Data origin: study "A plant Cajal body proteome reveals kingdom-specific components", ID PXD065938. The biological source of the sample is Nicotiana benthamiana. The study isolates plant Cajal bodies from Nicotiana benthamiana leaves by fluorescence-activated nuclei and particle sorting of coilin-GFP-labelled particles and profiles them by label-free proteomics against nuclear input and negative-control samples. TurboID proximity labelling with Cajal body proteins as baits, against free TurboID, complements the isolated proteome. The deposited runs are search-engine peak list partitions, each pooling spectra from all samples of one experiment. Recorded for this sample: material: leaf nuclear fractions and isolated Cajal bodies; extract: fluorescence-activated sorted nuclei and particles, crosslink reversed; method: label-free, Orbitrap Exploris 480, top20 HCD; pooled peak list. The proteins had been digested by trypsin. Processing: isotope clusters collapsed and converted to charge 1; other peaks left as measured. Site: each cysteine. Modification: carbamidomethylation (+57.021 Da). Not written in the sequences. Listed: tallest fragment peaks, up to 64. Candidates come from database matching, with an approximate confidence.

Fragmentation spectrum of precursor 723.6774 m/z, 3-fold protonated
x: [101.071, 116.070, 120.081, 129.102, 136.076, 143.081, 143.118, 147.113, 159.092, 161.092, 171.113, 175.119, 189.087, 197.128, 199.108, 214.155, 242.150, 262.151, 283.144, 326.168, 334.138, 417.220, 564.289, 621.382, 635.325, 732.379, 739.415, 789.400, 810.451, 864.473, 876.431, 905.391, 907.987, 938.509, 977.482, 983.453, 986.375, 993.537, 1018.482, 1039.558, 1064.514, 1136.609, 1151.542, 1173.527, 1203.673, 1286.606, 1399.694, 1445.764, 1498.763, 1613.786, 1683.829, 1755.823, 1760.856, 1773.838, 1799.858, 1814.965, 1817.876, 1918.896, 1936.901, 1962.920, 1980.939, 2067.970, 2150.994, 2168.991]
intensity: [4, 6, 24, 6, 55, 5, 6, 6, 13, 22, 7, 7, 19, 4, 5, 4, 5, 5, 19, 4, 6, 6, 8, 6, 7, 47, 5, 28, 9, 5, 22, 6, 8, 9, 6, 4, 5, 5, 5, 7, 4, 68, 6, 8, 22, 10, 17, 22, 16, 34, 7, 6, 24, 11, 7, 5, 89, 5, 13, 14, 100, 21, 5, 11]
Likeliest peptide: no reliable match